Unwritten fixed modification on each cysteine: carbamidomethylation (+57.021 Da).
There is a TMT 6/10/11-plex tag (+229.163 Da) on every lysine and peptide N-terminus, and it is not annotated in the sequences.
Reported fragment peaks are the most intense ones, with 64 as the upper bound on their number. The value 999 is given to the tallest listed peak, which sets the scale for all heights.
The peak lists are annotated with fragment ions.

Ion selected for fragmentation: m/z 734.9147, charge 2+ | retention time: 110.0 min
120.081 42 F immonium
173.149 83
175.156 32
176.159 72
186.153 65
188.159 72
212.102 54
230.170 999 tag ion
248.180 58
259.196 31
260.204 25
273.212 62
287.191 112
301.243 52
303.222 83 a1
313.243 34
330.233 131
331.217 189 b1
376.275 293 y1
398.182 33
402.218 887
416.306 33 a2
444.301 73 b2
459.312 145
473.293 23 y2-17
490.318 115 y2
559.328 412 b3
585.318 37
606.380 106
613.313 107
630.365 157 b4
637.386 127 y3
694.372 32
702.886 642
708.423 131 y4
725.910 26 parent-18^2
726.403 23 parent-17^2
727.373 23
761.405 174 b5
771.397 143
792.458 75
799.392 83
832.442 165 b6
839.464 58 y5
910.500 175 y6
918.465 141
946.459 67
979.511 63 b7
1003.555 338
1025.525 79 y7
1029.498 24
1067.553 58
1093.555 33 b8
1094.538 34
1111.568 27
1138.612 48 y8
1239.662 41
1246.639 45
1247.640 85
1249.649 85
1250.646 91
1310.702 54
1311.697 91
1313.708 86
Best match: TLDAMAFNK
Confidence in the match: secure, 99%
Lower-ranked matches: none
Modified residues: only the fixed ones | Chemical formula: C60[13C]8H111N13[15N]2O18S | Precursor mass error: -0.9 ppm | Backbone bonds with an ion: 8 of 8 | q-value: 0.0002 | Species: Mus musculus | Measured neutral mass: 1467.815 Da | Stretches of unproven order: none
Likely co-fragmented peptide: GDPNWFM[+15.9949]K, charge 2, m/z 734.89; its peaks: 402.218 (b2) | 613.313 (b4) | 799.392 (b5) | 946.459 (b6) | 1067.553 (y6)

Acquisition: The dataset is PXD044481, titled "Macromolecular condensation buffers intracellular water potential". Source species: Mus musculus. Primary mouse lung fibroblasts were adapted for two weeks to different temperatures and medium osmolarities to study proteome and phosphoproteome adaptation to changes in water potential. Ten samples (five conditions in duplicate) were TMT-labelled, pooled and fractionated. Digestion enzyme: trypsin. For these measurements the instrument was Q Exactive and fragmentation was done by HCD.